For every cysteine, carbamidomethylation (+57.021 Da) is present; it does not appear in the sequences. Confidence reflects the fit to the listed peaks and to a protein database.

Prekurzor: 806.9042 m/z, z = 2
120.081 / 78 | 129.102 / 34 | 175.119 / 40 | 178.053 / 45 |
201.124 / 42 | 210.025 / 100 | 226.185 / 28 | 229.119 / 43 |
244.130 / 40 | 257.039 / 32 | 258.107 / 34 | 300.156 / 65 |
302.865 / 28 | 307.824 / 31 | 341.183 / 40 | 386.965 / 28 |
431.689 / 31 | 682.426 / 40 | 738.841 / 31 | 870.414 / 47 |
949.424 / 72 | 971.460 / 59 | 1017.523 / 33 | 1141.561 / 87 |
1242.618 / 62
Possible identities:
1. LDAATGLTSLCFTSR (99%)
Precursor error: +0.7 ppm | Cleavages seen: 7 of 14 | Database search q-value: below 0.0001 | Observed mass: 1611.794 Da | Stretches of unproven order: L1-D2, G6-L7, S9-S14
Peaks accounted for: 175.119 y1, 870.414 y7, 971.460 y8, 1141.561 y10, 1242.618 y11, 229.119 b2, 300.156 b3, 201.124 a2, 244.130 internal AAT, 258.107 internal DAA, 120.081 imm. F

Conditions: Species listed for the study: Leishmania tarentolae and Trypanosoma cruzi cruzi. The sample was digested using trypsin. Mass spectrometer: Q Exactive.